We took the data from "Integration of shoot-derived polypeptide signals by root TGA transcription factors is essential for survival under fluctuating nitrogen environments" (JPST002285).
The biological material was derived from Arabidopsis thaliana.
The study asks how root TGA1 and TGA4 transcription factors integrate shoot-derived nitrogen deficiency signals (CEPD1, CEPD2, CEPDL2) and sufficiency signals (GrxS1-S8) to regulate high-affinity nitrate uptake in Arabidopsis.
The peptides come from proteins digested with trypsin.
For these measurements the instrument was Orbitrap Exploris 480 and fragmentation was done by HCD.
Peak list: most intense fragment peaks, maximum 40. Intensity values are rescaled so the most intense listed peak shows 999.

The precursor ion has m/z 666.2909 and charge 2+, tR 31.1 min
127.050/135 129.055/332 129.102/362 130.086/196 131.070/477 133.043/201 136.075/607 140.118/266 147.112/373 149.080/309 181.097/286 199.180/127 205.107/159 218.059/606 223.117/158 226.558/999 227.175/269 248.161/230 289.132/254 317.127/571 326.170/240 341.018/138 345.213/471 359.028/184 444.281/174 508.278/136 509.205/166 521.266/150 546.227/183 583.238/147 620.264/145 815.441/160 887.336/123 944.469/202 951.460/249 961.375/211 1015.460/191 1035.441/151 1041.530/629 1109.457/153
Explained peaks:
y1 +K 147.112
y2 +T 248.161
y3 +P 345.213
y4 +Y 508.278
y9 1015.460
b2 +C(cam)G 218.059
b3 +V 317.127
y1-H2O 129.102
y1-NH3 130.086
y9-CH4SO 951.460
a1 133.043
a3 289.132
immonium Y 136.075
Peptide matches:
1. C(cam)GVAM(ox)MASYPTK - 0.50
2. C(cam)GVAMM(ox)ASYPTK - 0.50